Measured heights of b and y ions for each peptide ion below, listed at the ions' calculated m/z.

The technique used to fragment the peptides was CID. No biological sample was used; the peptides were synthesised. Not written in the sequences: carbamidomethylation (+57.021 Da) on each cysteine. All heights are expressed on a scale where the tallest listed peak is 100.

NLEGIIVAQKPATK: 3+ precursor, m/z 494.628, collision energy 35
mz[147.113]=1 y1
mz[160.102]=1 y3²⁺
mz[208.629]=1 y4²⁺
mz[228.134]=8 b2
mz[248.160]=1 y2
mz[272.676]=1 y5²⁺
mz[319.198]=1 y3
mz[357.177]=3 b3
mz[372.224]=1 y7²⁺
mz[414.198]=1 b4
mz[416.250]=1 y4
mz[421.758]=1 y8²⁺
mz[478.300]=6 y9²⁺
mz[527.282]=1 b5
mz[534.842]=2 y10²⁺
mz[544.345]=1 y5
mz[563.353]=17 y11²⁺
mz[627.874]=100 y12²⁺
mz[640.366]=1 b6
mz[672.404]=1 y6
mz[684.417]=3 y13²⁺
mz[739.435]=1 b7
mz[743.441]=1 y7
mz[810.472]=1 b8
mz[842.509]=1 y8
mz[938.531]=1 b9
mz[955.594]=1 y9
mz[1066.625]=1 b10
mz[1068.678]=1 y10

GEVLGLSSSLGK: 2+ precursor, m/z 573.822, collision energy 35
mz[187.071]=8 b2
mz[204.134]=7 y2
mz[286.140]=36 b3
mz[289.661]=1 y6²⁺
mz[317.218]=6 y3
mz[346.203]=1 y7²⁺
mz[399.224]=33 b4
mz[404.250]=16 y4
mz[431.256]=2 y9²⁺
mz[456.245]=13 b5
mz[480.790]=22 y10²⁺
mz[491.282]=24 y5
mz[545.311]=1 y11²⁺
mz[578.314]=2 y6
mz[656.361]=17 b7
mz[691.398]=21 y7
mz[743.393]=7 b8
mz[748.420]=100 y8
mz[830.425]=3 b9
mz[861.504]=42 y9
mz[943.509]=9 b10
mz[960.572]=9 y10
mz[1000.531]=3 b11

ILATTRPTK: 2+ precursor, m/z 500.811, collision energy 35
mz[147.113]=1 y1
mz[227.175]=21 b2
mz[248.160]=1 y2
mz[251.161]=1 y4²⁺
mz[298.213]=5 b3
mz[301.685]=1 y5²⁺
mz[328.708]=1 b6²⁺
mz[345.213]=6 y3
mz[352.208]=2 y6²⁺
mz[387.727]=37 y7²⁺
mz[399.260]=2 b4
mz[427.758]=1 b8²⁺
mz[444.269]=32 y8²⁺
mz[501.314]=1 y4
mz[602.362]=13 y5
mz[656.409]=8 b6
mz[703.410]=27 y6
mz[753.462]=1 b7
mz[774.447]=100 y7
mz[854.509]=4 b8
mz[887.531]=6 y8

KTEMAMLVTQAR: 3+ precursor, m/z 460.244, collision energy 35
mz[175.119]=13 y1
mz[180.100]=1 b3²⁺
mz[230.150]=4 b2
mz[238.135]=13 y4²⁺
mz[246.156]=17 y2
mz[281.139]=3 b5²⁺
mz[287.669]=34 y5²⁺
mz[344.211]=16 y6²⁺
mz[346.659]=5 b6²⁺
mz[359.193]=6 b3
mz[374.215]=26 y3
mz[403.201]=57 b7²⁺
mz[409.731]=7 y7²⁺
mz[445.250]=15 y8²⁺
mz[452.735]=25 b8²⁺
mz[475.262]=100 y4
mz[490.233]=5 b4
mz[503.259]=30 b9²⁺
mz[510.770]=2 y9²⁺
mz[561.270]=21 b5
mz[567.288]=25 b10²⁺
mz[574.331]=46 y5
mz[575.291]=16 y10²⁺
mz[602.807]=8 b11²⁺
mz[625.815]=10 y11²⁺
mz[687.415]=7 y6
mz[692.311]=38 b6
mz[805.395]=36 b7
mz[818.455]=1 y7
mz[889.492]=1 y8
mz[904.463]=7 b8
mz[1005.511]=1 b9
mz[1020.533]=1 y9

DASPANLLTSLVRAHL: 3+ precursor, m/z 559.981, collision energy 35
mz[187.071]=7 b2
mz[269.161]=1 y2
mz[274.103]=12 b3
mz[298.187]=1 y5²⁺
mz[340.198]=1 y3
mz[354.729]=1 y6²⁺
mz[371.156]=1 b4
mz[398.245]=1 y7²⁺
mz[442.193]=1 b5
mz[448.769]=2 y8²⁺
mz[496.299]=2 y4
mz[505.311]=3 y9²⁺
mz[561.853]=1 y10²⁺
mz[595.367]=1 y5
mz[618.875]=7 y11²⁺
mz[654.393]=6 y12²⁺
mz[669.320]=1 b7
mz[702.920]=100 y13²⁺
mz[705.391]=1 b14²⁺
mz[708.452]=2 y6
mz[746.436]=62 y14²⁺
mz[781.954]=1 y15²⁺
mz[782.404]=1 b8
mz[795.484]=1 y7
mz[883.452]=1 b9
mz[896.531]=1 y8
mz[970.484]=1 b10
mz[1009.615]=1 y9
mz[1083.568]=1 b11
mz[1122.699]=1 y10
mz[1236.742]=1 y11
mz[1338.738]=1 b13

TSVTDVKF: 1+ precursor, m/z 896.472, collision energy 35
mz[288.155]=6 b3
mz[294.181]=29 y2
mz[389.203]=5 b4
mz[393.250]=43 y3
mz[504.230]=48 b5
mz[508.277]=13 y4
mz[603.298]=100 b6
mz[609.324]=37 y5
mz[708.393]=16 y6
mz[731.393]=27 b7
mz[795.425]=5 y7

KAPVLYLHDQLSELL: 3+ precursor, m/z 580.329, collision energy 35
mz[200.139]=1 b2
mz[245.186]=3 y2
mz[374.229]=1 y3
mz[393.250]=1 b7²⁺
mz[461.261]=1 y4
mz[477.748]=1 y8²⁺
mz[509.345]=1 b5
mz[519.293]=1 b9²⁺
mz[534.290]=1 y9²⁺
mz[574.345]=1 y5
mz[615.822]=1 y10²⁺
mz[639.864]=6 b11²⁺
mz[672.364]=1 y11²⁺
mz[672.408]=1 b6
mz[683.380]=4 b12²⁺
mz[702.403]=1 y6
mz[721.898]=1 y12²⁺
mz[747.901]=55 b13²⁺
mz[770.424]=1 y13²⁺
mz[785.492]=1 b7
mz[804.443]=100 b14²⁺
mz[817.430]=1 y7
mz[922.551]=1 b8
mz[954.489]=1 y8
mz[1067.573]=1 y9
mz[1278.720]=1 b11

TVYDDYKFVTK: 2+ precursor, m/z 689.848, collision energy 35
mz[201.123]=2 b2
mz[248.160]=4 y2
mz[347.229]=2 y3
mz[364.187]=1 b3
mz[393.231]=1 y6²⁺
mz[443.203]=1 b7²⁺
mz[450.745]=4 y7²⁺
mz[479.214]=1 b4
mz[494.297]=7 y4
mz[508.258]=3 y8²⁺
mz[516.737]=1 b8²⁺
mz[566.271]=1 b9²⁺
mz[589.790]=100 y9²⁺
mz[594.241]=2 b5
mz[616.795]=1 b10²⁺
mz[622.392]=4 y5
mz[639.324]=4 y10²⁺
mz[757.304]=1 b6
mz[785.456]=9 y6
mz[885.399]=1 b7
mz[900.483]=9 y7
mz[1015.509]=13 y8
mz[1032.467]=4 b8
mz[1131.536]=6 b9
mz[1178.573]=34 y9
mz[1232.583]=2 b10
mz[1277.641]=1 y10